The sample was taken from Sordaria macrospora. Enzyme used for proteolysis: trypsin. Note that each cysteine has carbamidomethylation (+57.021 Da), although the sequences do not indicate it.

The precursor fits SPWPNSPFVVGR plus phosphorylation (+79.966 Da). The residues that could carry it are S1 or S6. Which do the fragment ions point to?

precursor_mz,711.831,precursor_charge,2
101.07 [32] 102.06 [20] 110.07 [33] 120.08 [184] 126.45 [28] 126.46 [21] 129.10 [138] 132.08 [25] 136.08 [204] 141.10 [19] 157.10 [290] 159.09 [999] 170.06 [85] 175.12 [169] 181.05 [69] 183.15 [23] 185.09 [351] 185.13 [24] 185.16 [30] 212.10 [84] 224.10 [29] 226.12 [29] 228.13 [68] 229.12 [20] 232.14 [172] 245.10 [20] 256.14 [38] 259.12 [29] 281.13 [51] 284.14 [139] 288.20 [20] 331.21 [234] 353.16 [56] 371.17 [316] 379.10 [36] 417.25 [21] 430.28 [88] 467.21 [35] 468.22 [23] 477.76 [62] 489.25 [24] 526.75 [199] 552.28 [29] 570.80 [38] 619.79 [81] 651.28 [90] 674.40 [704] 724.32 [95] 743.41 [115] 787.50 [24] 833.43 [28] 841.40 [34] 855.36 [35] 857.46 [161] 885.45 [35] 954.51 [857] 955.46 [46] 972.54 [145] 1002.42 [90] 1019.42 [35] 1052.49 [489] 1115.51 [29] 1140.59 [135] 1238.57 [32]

There is a fit between b2 at 185.09, b3 at 371.17 and y9 at 1052.49 and S6, and none between b2 at 185.09, b3 at 371.17 and y9 at 1052.49 and S1. The site is S6, that is, SPWPNS[+79.9663]PFVVGR.

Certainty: secure, 99%
Annotation: 159.09 = immonium W; 954.51 = y9-H3PO4; 674.40 = y6; 1052.49 = y9; 185.09 = b2; 371.17 = b3; 157.10 = a2; 331.21 = y3; 526.75 = y9++; 120.08 = immonium F; 232.14 = y2; 175.12 = y1; 857.46 = y8-H3PO4; 284.14 = int(PW); 1140.59 = y10-H3PO4; 743.41 = y7-H3PO4; 651.28 = b6-H3PO4; 430.28 = y4; 212.10 = int(PN); 619.79 = y10++; 477.76 = y9-H3PO4++; 353.16 = b3-H2O; 256.14 = int(PW-CO); 570.80 = y10-H3PO4++; 379.10 = int(PNS[+79.9663]); 841.40 = y7; 1238.57 = y10; 468.22 = b4